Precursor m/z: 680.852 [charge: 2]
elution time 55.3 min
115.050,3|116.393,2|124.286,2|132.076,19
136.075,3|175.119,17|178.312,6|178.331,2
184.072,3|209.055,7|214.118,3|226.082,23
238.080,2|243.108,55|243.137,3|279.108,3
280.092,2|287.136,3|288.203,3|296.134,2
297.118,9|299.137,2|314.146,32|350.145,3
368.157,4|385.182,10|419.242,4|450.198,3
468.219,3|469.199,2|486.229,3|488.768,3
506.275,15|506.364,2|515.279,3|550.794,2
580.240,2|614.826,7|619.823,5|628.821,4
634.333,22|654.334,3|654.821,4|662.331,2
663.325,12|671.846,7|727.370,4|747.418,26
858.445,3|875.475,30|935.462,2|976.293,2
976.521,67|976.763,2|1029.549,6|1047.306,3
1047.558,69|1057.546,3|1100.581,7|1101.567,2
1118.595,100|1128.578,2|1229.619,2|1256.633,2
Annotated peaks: 175.119 -> y1; 288.203 -> y2; 419.242 -> y3; 506.275 -> y4; 634.333 -> y5; 747.418 -> y6; 875.475 -> y7; 976.521 -> y8; 488.768 -> y8++; 1047.558 -> y9; 1118.595 -> y10; 243.108 -> b2; 314.146 -> b3; 385.182 -> b4; 486.229 -> b5; 727.370 -> b7; 858.445 -> y7-NH3; 1029.549 -> y9-H2O; 515.279 -> y9-H2O++; 1100.581 -> y10-H2O; 1101.567 -> y10-NH3; 550.794 -> y10-H2O++; 1229.619 -> y11-NH3; 614.826 -> y11-H2O++; 226.082 -> b2-NH3; 296.134 -> b3-H2O; 297.118 -> b3-NH3; 368.157 -> b4-NH3; 468.219 -> b5-H2O; 469.199 -> b5-NH3; 671.846 -> p-H2O++
Assignment: NQAATQLQSMLR (very high)
Modified residues: none | Chemical formula: C55H97N19O19S | Cleavages seen: 10 of 11 | Protein: Myosin 5 (FGENESH: predicted gene_17.57, A0A0K3CQS6) | Residues: 964-975 | Species: Rhodotorula toruloides | Precursor neutral mass: 1359.689 Da | Residues the ladder does not order: N1-Q2

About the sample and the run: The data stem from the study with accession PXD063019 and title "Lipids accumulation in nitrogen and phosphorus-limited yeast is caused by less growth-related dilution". Species in the dataset: Yarrowia lipolytica and Rhodotorula toruloides. Enzyme: trypsin. Fragmentation method: HCD.